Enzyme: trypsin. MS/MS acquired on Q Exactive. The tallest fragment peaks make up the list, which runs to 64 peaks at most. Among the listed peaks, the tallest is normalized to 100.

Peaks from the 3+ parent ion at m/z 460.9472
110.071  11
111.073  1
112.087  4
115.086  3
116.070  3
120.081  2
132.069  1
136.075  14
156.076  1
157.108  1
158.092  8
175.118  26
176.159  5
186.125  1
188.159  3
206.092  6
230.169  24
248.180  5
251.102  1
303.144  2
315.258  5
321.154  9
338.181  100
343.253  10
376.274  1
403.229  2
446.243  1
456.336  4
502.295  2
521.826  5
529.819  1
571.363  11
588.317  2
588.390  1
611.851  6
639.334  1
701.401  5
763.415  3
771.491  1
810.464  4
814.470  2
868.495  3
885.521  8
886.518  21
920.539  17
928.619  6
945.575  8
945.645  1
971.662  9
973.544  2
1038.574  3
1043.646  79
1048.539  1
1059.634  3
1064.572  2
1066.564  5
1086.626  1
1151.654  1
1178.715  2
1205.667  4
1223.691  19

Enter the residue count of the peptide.
7 amino acid residues.

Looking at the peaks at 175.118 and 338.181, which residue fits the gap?
Spacing 163.063 -> tyrosine (Y), residue mass 163.063.

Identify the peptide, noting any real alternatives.
1. [TMT6plex]-ILDK[TMT6plex]DYR	very high

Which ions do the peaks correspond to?
y2 at 338.18; b5 at 1043.65; y1 at 175.12; cleaved tag at 230.17; immonium Y at 136.08; b3 at 571.36; b1 at 343.25; y2-NH3 at 321.15; y1-NH3 at 158.09; b4 at 928.62; a1 at 315.26; internal LDK[TMT6plex]D at 701.40; immonium R-NH3 at 112.09; b2 at 456.34; y4 at 810.46; y6 at 1038.57; internal DK[TMT6plex]D at 588.32; y1-H2O at 157.11